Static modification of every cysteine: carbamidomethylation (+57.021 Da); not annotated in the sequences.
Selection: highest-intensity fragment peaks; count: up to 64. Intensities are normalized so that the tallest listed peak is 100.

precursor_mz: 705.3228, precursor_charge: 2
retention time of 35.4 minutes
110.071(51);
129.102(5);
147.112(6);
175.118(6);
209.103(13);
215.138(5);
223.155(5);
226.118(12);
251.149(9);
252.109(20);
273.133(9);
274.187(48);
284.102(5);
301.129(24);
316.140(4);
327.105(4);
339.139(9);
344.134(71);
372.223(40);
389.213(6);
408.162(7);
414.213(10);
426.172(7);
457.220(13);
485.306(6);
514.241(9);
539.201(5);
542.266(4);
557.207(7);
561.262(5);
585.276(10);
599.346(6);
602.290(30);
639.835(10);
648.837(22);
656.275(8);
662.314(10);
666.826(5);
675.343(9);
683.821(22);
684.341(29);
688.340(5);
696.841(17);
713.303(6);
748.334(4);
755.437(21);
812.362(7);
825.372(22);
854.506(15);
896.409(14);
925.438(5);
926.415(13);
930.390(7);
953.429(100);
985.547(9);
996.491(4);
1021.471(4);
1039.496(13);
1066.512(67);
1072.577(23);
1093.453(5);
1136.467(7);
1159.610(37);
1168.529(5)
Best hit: (carb)-YHLGAYTGDDVR
Confidence: high, 85%
PTMs: carbamylation on the N-terminus
Elemental formula: C61H88N18O21
Theoretical neutral mass: 1408.6371 Da
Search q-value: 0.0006
Assigned peaks:
110.071(51) imm. H;
129.102(5) ?;
147.112(6) ?;
175.118(6) y1;
209.103(13) ?;
215.138(5) ?;
223.155(5) int(HL-CO);
226.118(12) ?;
251.149(9) int(HL);
252.109(20) ?;
273.133(9) ?;
274.187(48) y2;
284.102(5) ?;
301.129(24) ?;
316.140(4) a2;
327.105(4) ?;
339.139(9) ?;
344.134(71) b2;
372.223(40) ?;
389.213(6) y3;
408.162(7) ?;
414.213(10) ?;
426.172(7) ?;
457.220(13) b3;
485.306(6) ?;
514.241(9) b4;
539.201(5) ?;
542.266(4) ?;
557.207(7) ?;
561.262(5) y5;
585.276(10) b5;
599.346(6) ?;
602.290(30) y11^2;
639.835(10) ?;
648.837(22) ?;
656.275(8) ?;
662.314(10) y6;
666.826(5) ?;
675.343(9) ?;
683.821(22) ?;
684.341(29) ?;
688.340(5) ?;
696.841(17) ?;
713.303(6) ?;
748.334(4) b6;
755.437(21) ?;
812.362(7) ?;
825.372(22) y7;
854.506(15) ?;
896.409(14) y8;
925.438(5) ?;
926.415(13) ?;
930.390(7) ?;
953.429(100) y9;
985.547(9) ?;
996.491(4) ?;
1021.471(4) ?;
1039.496(13) ?;
1066.512(67) y10;
1072.577(23) ?;
1093.453(5) ?;
1136.467(7) b10;
1159.610(37) ?;
1168.529(5) ?

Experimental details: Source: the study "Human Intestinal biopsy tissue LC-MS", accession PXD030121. Taxonomy: Homo sapiens. Sample details: material: colon biopsy tissue; clinical group: severe ulcerative colitis; treatment: none (no infliximab history). Cleavage enzyme: trypsin. The instrument was Orbitrap Exploris 480, and the fragmentation method was HCD.